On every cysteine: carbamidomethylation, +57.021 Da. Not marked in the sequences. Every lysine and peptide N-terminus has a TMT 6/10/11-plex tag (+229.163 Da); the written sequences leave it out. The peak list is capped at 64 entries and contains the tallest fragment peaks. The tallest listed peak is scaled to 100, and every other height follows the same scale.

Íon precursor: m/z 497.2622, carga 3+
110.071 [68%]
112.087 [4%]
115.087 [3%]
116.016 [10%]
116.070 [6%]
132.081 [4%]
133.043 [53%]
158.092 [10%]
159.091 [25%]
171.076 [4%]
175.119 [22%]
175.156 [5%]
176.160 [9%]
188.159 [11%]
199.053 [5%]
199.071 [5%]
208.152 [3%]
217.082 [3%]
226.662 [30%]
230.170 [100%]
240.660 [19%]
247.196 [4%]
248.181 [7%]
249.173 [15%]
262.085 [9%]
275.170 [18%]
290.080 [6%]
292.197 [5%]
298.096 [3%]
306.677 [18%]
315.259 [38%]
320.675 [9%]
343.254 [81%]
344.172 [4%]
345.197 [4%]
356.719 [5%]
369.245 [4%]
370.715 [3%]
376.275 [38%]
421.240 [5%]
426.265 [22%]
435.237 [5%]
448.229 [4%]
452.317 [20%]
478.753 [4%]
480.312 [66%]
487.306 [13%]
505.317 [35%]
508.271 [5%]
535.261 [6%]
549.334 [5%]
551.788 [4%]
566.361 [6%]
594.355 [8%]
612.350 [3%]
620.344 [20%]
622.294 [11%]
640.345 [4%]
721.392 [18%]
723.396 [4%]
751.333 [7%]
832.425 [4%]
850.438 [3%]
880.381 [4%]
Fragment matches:
ion	m/z
y1	376.275
y2	505.317
y3	620.344
y4	721.392
y5	850.438
b1	343.254
b2	480.312
b2²⁺	240.660
b3	640.345
b3²⁺	320.675
y2-H2O	487.306
y5-H2O	832.425
a1	315.259
a2	452.317
a3	612.350
internal TD-H2O	199.071
internal TD	217.082
internal CE-CO	262.085
internal CE	290.080
internal HC	298.096
imm(H)	110.071
imm(C(cam))	133.043
whole tag	230.170
Top hit: IHCETDEK [firm, 99%]
Modifications: only the fixed ones; Elemental formula: C57[13C]8H106N14[15N]2O21S; Mass error: -0.0 ppm; Backbone bonds with an ion: 7 of 7; Protein match: ATP-dependent RNA helicase DDX24 (DDX24, Q9GZR7); Protein positions: 568-575; Measured neutral mass: 1488.765 Da

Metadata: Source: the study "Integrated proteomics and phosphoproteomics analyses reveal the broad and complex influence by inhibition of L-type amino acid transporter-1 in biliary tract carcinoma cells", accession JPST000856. The sample comes from Homo sapiens. The sample: strain: KKU-213; material: biliary tract cancer cells; extract: whole proteome. The proteins underwent trypsin digestion. Data were collected on Q Exactive.